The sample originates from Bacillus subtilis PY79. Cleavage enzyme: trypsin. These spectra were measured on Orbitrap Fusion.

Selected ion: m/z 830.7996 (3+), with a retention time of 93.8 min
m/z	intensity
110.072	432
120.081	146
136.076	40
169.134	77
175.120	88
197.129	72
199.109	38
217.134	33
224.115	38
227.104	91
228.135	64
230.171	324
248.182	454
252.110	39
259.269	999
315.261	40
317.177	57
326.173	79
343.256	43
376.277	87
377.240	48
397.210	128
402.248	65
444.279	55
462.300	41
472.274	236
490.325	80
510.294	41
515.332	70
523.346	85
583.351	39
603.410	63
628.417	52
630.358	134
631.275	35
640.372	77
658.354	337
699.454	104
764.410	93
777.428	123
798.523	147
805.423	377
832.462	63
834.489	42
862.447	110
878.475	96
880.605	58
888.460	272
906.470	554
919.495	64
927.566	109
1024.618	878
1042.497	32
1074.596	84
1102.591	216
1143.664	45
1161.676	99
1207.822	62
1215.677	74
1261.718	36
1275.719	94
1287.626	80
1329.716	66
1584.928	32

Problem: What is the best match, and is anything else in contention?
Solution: [+229.1629]-GGQWFTPVINHPEVAILGIGR, almost certain, 99%

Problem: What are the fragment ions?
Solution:
- 110.07: imm H
- 120.08: imm F
- 169.13: internal PV-CO
- 175.12: y1
- 197.13: internal PV
- 199.11: internal TP
- 224.12: internal NH-CO
- 227.10: internal PE
- 228.14: internal IN
- 230.17: cleaved tag
- 252.11: internal NH
- 326.17: internal PEV
- 397.21: internal PEVA
- 402.25: y4
- 444.28: a3
- 472.27: b3
- 510.29: internal PEVAI
- 515.33: y5
- 628.42: y6
- 630.36: a4
- 658.35: b4
- 699.45: y7
- 777.43: a5
- 798.52: y8
- 805.42: b5
- 834.49: y16-H2O++
- 878.48: a6
- 888.46: b6-H2O
- 906.47: b6
- 927.57: y9
- 1024.62: y10
- 1074.60: a8
- 1102.59: b8
- 1143.66: y11-H2O
- 1161.68: y11
- 1215.68: b9
- 1275.72: y12
- 1329.72: b10
- 1584.93: y15